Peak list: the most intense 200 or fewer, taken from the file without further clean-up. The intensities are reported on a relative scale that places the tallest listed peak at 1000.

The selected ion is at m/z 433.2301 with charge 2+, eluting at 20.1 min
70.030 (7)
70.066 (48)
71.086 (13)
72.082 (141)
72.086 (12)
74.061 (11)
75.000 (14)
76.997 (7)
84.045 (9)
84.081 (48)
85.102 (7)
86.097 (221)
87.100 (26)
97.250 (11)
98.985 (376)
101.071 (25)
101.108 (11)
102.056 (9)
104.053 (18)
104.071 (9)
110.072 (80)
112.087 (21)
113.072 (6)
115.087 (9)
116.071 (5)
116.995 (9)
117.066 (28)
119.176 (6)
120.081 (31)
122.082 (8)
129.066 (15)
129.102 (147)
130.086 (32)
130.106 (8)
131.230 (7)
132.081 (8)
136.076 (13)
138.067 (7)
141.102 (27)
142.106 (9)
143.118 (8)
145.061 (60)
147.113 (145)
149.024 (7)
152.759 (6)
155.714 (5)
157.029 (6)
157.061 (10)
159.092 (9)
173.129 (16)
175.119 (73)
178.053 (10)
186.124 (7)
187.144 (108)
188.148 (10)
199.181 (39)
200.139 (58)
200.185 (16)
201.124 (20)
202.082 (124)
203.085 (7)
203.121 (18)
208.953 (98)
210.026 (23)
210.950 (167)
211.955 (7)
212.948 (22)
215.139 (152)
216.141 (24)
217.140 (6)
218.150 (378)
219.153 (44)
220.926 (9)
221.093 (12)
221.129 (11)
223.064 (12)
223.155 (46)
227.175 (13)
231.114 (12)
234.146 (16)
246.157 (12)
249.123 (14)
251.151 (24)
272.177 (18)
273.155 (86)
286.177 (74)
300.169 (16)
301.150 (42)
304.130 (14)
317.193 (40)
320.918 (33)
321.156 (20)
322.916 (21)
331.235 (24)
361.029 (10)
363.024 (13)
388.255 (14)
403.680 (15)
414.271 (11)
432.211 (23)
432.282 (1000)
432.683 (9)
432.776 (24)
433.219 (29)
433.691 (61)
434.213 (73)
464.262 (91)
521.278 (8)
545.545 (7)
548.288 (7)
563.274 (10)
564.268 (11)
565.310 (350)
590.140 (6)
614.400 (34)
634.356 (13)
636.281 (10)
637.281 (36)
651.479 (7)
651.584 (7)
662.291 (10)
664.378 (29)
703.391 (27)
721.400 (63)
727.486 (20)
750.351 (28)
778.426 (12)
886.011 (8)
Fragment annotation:
175.12  y1
246.16  y2
317.19  y3
464.26  y4
565.31  y5
664.38  y6
721.40  y7
778.43  y8
145.06  b2
202.08  b3
301.15  b4
300.17  y3-NH3
548.29  y5-NH3
703.39  y7-H2O
117.07  a2
273.16  a4
72.08  imm. V
74.06  imm. T
112.09  imm. R-NH3
120.08  imm. F
203.09  b3 iso1
Assignment: SGGVTFAAR [90%]; alternatively SNVFRDK [5%]
Modifications: none
Formula: C37H60N12O12
Theoretical neutral mass: 864.4454 Da
Precursor mass error: +0.3 ppm
Matched intensity: 22%

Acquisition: Proteins were subjected to digestion with trypsin. Acquisition instrument: Q Exactive Plus.